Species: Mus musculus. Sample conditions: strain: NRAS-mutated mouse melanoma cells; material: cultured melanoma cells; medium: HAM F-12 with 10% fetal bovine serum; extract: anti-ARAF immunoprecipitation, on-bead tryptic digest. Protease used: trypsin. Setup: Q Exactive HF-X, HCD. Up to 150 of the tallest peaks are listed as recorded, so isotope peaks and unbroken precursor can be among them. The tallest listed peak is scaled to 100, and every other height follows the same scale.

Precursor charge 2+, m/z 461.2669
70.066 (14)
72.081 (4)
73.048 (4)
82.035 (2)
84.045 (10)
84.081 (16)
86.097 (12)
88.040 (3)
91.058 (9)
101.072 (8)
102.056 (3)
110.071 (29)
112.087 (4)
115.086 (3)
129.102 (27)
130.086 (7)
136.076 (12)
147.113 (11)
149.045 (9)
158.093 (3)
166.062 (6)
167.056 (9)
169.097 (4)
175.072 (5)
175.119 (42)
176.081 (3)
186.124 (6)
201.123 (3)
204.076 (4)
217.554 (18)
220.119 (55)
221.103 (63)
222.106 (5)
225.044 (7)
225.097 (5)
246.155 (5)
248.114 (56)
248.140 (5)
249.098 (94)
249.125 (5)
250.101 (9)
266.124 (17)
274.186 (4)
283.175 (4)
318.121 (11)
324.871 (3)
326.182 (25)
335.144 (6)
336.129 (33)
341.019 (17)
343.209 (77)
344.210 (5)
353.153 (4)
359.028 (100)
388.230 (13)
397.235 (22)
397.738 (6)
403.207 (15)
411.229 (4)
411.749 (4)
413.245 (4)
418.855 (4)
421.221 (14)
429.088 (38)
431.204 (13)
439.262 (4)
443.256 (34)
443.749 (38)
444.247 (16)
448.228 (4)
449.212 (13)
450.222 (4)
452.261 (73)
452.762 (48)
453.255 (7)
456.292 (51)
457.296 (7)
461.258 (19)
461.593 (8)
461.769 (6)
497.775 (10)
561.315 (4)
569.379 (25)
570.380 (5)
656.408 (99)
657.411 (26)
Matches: {"QHSILPAR": "99%"}
Modifications: none
Monoisotopic mass: 920.5192 Da
Error: +0.1 ppm
Explained intensity: 56%
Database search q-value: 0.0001
Species: Mus musculus
Precursor neutral mass: 920.519 Da
Matched peaks: 70.066 [Imm-P] | 84.045 [Imm-Q-NH3] | 86.097 [Imm-L/I] | 101.072 [a1] | 110.071 [Imm-H] | 112.087 [Imm-R-NH3] | 158.093 [y1-NH3] | 169.097 [internal PA] | 175.119 [y1] | 201.123 [internal SI] | 225.097 [internal HS] | 246.155 [y2] | 248.114 [b2-H2O] | 249.098 [b2-NH3] | 250.101 [b2-NH3+i] | 266.124 [b2] | 326.182 [y3-NH3] | 335.144 [b3-H2O] | 336.129 [b3-NH3] | 343.209 [y3] | 344.210 [y3+i] | 353.153 [b3] | 388.230 [y7-H2O^2] | 397.235 [y7^2] | 397.738 [y7^2+i] | 439.262 [y4-NH3] | 448.228 [b4-H2O] | 449.212 [b4-NH3] | 452.261 [p-H2O^2] | 452.762 [p-H2O^2+i] | 456.292 [y4] | 457.296 [y4+i] | 561.315 [b5-H2O] | 569.379 [y5] | 570.380 [y5+i] | 656.408 [y6] | 657.411 [y6+i]